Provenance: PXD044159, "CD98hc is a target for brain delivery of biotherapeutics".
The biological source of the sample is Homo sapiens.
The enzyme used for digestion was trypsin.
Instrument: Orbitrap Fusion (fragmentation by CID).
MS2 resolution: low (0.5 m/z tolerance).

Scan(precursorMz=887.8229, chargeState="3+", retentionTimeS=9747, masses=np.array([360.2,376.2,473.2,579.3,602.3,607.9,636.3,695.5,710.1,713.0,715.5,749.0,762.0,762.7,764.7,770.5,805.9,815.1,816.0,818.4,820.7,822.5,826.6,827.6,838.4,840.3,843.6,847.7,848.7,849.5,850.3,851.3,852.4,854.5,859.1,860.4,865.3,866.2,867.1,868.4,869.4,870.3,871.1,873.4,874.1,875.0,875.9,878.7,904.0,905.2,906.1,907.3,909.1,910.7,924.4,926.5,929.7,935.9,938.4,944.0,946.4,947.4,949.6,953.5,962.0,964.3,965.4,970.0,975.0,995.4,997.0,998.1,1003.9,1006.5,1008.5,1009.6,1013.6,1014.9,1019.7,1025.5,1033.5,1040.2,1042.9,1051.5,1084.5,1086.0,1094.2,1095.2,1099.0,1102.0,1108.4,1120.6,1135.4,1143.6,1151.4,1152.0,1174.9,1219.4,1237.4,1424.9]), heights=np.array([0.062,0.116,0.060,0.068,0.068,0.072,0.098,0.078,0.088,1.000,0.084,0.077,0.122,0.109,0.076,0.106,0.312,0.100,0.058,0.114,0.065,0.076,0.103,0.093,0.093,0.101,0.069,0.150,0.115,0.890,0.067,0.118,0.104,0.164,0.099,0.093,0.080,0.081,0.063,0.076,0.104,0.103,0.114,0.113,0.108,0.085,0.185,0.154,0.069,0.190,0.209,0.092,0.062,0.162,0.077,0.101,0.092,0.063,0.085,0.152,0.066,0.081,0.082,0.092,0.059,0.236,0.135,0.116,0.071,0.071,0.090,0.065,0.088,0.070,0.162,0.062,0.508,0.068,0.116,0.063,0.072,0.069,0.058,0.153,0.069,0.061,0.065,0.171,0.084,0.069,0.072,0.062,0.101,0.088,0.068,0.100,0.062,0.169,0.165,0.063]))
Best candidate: MLDLYSQISSVPIGYSHPALLK(tmt)
Chance of being right: 0.99
Modifications: a TMT 6/10/11-plex tag on K22 | Chemical formula: C120[13C]4H198N27[15N]O34S | Monoisotopic mass: 2660.4451 Da | Error: +0.7 ppm | Explained intensity: 42% | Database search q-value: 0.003 | Protein match: 4-aminobutyrate aminotransferase, mitochondrial (ABAT, P80404) | Protein positions: 93-114 | Species: Homo sapiens | Neutral mass: 2660.447 Da
Marked peaks:
360.2  b3
376.2  y1
473.2  b4
579.3  y8(2+)
602.3  y3
607.9  y9(2+)
636.3  b5
713.0  y11(2+)
715.5  b13-H2O(2+)
770.5  y5
805.9  y13(2+)
849.5  y14(2+)
851.3  b7
906.1  y15(2+)
947.4  b8-NH3
964.3  b8
965.4  b8+i
970.0  y16(2+)
1013.6  y17(2+)
1033.5  b9-H2O
1051.5  b9
1095.2  y18(2+)
1120.6  b10-H2O
1143.6  b21(2+)
1152.0  y19(2+)